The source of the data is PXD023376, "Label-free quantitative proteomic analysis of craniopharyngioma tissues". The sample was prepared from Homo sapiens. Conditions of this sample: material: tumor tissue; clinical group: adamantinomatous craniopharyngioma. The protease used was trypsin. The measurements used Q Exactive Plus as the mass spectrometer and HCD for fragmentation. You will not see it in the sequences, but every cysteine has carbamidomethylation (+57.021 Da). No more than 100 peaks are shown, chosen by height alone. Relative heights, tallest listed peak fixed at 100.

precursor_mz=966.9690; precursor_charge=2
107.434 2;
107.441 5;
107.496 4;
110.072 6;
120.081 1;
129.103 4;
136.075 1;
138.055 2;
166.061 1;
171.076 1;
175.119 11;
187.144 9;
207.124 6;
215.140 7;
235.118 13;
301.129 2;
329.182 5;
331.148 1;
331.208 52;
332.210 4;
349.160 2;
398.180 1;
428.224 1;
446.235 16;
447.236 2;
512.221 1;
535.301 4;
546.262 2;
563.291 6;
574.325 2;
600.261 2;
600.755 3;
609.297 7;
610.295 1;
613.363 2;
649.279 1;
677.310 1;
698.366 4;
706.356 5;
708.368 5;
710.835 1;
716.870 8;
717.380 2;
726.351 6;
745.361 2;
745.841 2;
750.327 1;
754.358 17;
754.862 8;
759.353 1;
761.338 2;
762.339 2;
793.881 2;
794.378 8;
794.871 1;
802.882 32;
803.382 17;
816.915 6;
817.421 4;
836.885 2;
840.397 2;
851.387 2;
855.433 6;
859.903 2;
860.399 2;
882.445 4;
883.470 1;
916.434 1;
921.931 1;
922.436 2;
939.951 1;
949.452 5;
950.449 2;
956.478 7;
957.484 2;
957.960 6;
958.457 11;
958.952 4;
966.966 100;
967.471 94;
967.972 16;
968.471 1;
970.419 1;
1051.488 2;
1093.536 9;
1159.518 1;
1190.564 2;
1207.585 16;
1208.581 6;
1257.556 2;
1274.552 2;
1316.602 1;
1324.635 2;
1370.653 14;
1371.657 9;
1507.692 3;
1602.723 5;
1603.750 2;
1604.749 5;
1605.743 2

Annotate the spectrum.
y1 +R = 175.119, y3 +GV = 331.208, y4 +N(deam) = 446.235, y5 +Y = 609.297, y6 +V = 708.368, y7 +F = 855.433, y8 +T = 956.478, y9 +H = 1093.536, y10 +N = 1207.585, y11 +Y = 1370.653, y12 +H = 1507.692, y12(2+) = 754.358, y13 +P = 1604.749, y13(2+) = 802.882, y14(2+) +N = 859.903, y15(2+) +L = 916.434, b2 +TL = 215.140, b3 +N = 329.182, b5 +PH = 563.291, b6 +Y = 726.351, b7 +N = 840.397, b11 = 1324.635, b13 +YN(deam) = 1602.723, y4-H2O = 428.224, y10-NH3 = 1190.564, y11-NH3(2+) = 677.310, y12-H2O(2+) = 745.361, y12-NH3(2+) = 745.841, y13-H2O(2+) = 793.881, y13-NH3(2+) = 794.378, y14-NH3(2+) = 851.387, b5-NH3 = 546.262, a2 = 187.144, p-H2O(2+) = 957.960, p-NH3(2+) = 958.457, p(2+) = 966.966, int(PH-CO) = 207.124, int(PH) = 235.118, int(HY) = 301.129, int(NPH) = 349.160, int(PHY) = 398.180, int(NPHY) = 512.221, int(PHYNH) = 649.279, int(PHYNHT) = 750.327, Imm-H = 110.072, Imm-F = 120.081, Imm-Y = 136.075, y3 M+1 = 332.210, y4 M+1 = 447.236, y12(2+) M+1 = 754.862, y13(2+) M+1 = 803.382, y14(2+) M+1 = 860.399, y8 M+1 = 957.484, p-NH3(2+) M+1 = 958.952, p(2+) M+1 = 967.471, p(2+) M+2 = 967.972, p(2+) M+3 = 968.471, y10 M+1 = 1208.581, y11 M+1 = 1371.657, y13 M+1 = 1605.743

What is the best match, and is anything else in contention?
TLNPHYNHTFVYN(deam)GVR
Estimated probability: 99%

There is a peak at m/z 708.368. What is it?
It is y6 at m/z 708.368: the last 6 residues (VYNGVR), charge 1+.